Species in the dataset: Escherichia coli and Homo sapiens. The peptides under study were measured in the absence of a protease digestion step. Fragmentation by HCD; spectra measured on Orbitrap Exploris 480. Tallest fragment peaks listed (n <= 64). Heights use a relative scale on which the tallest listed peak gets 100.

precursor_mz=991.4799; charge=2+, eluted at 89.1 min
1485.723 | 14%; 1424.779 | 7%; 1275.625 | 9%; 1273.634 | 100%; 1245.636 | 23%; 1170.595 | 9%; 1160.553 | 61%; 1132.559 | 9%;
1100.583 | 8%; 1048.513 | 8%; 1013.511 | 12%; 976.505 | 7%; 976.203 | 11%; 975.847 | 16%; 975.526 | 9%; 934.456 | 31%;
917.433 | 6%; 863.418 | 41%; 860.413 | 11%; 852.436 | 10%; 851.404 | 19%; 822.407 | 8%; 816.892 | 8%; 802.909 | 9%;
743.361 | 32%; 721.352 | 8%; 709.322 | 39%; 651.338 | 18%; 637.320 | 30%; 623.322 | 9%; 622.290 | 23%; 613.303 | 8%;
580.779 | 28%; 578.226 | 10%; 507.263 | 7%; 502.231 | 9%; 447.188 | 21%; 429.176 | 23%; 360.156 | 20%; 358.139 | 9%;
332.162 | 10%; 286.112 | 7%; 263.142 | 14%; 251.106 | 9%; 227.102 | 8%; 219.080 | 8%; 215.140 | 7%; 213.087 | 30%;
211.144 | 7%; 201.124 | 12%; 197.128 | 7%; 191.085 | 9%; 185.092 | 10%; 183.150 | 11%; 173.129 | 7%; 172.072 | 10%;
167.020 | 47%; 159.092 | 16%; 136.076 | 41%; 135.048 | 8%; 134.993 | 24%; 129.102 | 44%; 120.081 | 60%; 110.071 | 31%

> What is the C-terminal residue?
That is leucine or isoleucine (L/I).

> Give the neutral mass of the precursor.
M = (m/z − 1.00728) × 2 = 1980.945 Da.

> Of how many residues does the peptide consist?
The peptide is 17 residues long.

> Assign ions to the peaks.
mz,ion
110.071,immonium H
120.081,immonium F
183.150,internal LP-28
185.092,internal PD-28
191.085,internal SM-28
211.144,internal LP
213.087,internal PD
219.080,internal SM
227.102,internal PE
263.142,y2
332.162,y3-18
360.156,internal PDF
447.188,internal PDFS
578.226,internal PDFSM
580.779,b10(2+)
637.320,b11(2+)
651.338,b5
709.322,y6
743.361,b13(2+)
816.892,b14(2+)
822.407,y7
851.404,b15-18(2+)
860.413,b15(2+)
863.418,b7
917.433,b8-17
934.456,b8
1048.513,y9
1132.559,a10
1160.553,b10
1245.636,a11
1273.634,b11
1485.723,b13

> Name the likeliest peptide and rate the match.
1. [Acetyl]-AFPHRPDAPELPDFSML - almost certain

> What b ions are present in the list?
b5, b7, b8, b10, b11, b13, b14 and b15.

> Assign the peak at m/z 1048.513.
Assignment for m/z 1048.513: y9, i.e. the last 9 residues (PELPDFSML), charge 1+.

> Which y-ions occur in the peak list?
y2, y6, y7 and y9.

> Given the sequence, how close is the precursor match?
The computed m/z is 991.4775; the error is therefore +2.5 ppm.